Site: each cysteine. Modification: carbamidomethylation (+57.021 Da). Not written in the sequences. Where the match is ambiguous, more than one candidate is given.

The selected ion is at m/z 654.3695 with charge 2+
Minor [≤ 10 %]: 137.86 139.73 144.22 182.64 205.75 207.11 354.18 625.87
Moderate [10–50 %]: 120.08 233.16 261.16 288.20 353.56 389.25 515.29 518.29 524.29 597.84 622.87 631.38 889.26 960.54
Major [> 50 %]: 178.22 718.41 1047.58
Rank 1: LFSK(gg)SIETLR, probability 99%
PTMs: a diglycine remnant of ubiquitin on K4
Share of listed intensity explained: 63%
Backbone bonds with an ion: 7 of 9
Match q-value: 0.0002
Protein: SUMO-activating enzyme subunit 2 (UBA2, Q9UBT2)
Residues: 321-330
Organism: Homo sapiens
Precursor neutral mass: 1306.724 Da
Fragment assignments: 288.20 = y2 +LR, 389.25 = y3 +T, 518.29 = y4 +E, 631.38 = y5 +I, 718.41 = y6 +S, 960.54 = y7 +K(gg), 1047.58 = y8 +S, 524.29 = y8 2+, 261.16 = b2 +LF, 515.29 = y8-H2O 2+, 233.16 = a2, 120.08 = imm F

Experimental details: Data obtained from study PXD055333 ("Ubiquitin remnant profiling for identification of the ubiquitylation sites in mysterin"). The sample was prepared from Homo sapiens. Sample conditions: strain: HEK293T; material: cells; extract: K-ε-GG ubiquitin remnant peptide enrichment. Cleavage enzyme: trypsin. Fragmentation: HCD; instrument: Orbitrap Fusion Lumos.